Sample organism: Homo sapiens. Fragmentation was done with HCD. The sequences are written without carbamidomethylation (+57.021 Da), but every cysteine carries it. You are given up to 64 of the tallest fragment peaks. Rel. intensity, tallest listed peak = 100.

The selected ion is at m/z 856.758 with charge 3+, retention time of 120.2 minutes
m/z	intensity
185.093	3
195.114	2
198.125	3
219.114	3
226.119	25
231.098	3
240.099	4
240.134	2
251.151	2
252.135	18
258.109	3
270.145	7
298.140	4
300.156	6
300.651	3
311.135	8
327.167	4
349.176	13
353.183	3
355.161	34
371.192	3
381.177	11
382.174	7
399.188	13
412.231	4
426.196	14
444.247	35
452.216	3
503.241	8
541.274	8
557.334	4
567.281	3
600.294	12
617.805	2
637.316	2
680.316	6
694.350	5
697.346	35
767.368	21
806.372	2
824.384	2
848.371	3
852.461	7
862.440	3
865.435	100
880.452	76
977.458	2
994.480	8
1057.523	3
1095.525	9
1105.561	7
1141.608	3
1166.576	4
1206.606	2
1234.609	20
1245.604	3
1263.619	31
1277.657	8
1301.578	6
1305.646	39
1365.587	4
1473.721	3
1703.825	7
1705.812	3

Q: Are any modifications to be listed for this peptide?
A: Yes, it has acetylation on the N-terminus.

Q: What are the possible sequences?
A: [Acetyl]-AAAREPELPQEAPATEPAPPPACR (99%)

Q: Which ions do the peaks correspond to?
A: y8+ = 865.435, b8+ = 880.452, b12+ = 1305.646, y6+ = 697.346, internal-PQE = 355.161, y12+ = 1263.619, internal-PQ = 226.119, b7+ = 767.368, b11+ = 1234.609, internal-PAT-H2O = 252.135, internal-PQEA = 426.196, internal-PATE = 399.188, y6++ = 349.176, y5+ = 600.294, y10+ = 1095.525, y4+ = 503.241, y9+ = 994.480, a12+ = 1277.657, b5+ = 541.274, b16+ = 1703.825, internal-PAT = 270.145, a8+ = 852.461, b10+ = 1105.561, y6-NH3+ = 680.316, internal-EAP = 298.140, b4+ = 412.231, internal-QE-H2O = 240.099, y5++ = 300.651, internal-PATEPA = 567.281, internal-QE = 258.109, internal-PQ-CO = 198.125, internal-TE = 231.098, b8-H2O+ = 862.440, y12-H2O+ = 1245.604, b2+ = 185.093, internal-APA = 240.134, b11++ = 617.805, internal-PP = 195.114, a11+ = 1206.606, y9-NH3+ = 977.458